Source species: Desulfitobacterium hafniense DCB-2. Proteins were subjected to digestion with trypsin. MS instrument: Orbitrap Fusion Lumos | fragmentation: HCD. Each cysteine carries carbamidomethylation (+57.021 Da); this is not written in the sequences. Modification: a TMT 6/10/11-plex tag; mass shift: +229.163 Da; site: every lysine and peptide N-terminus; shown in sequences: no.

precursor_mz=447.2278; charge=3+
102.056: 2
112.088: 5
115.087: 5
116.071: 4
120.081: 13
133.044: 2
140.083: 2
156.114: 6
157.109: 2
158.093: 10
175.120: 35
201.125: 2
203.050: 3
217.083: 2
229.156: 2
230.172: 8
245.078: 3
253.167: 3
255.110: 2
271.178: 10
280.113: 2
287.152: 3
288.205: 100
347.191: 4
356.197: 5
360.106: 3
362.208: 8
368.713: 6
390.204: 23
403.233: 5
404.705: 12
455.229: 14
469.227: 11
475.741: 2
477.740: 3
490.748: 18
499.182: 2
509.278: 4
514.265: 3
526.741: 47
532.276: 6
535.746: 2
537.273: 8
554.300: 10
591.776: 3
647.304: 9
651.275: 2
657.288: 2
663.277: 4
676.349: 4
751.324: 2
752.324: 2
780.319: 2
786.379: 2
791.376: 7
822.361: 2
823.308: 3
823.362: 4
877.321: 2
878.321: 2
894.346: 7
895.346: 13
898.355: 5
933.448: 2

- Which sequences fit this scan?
  CFRDEDLR (99%)

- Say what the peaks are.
  175.12  y1
288.21  y2
403.23  y3
532.28  y4
647.30  y5
475.74  y7^2+
390.20  b1
537.27  b2
347.19  b3^2+
404.71  b4^2+
469.23  b5^2+
526.74  b6^2+
157.11  y1-18
158.09  y1-17
271.18  y2-17
514.27  y4-18
786.38  y6-17
933.45  y7-17
676.35  b3-17
791.38  b4-17
362.21  a1
509.28  a2
217.08  int DE-28
245.08  int DE
360.11  int DED
102.06  Imm-E
112.09  Imm-R-17
120.08  Imm-F
133.04  Imm-C(cam)
230.17  whole tag

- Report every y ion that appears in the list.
  y1, y2, y3, y4, y5 and y7.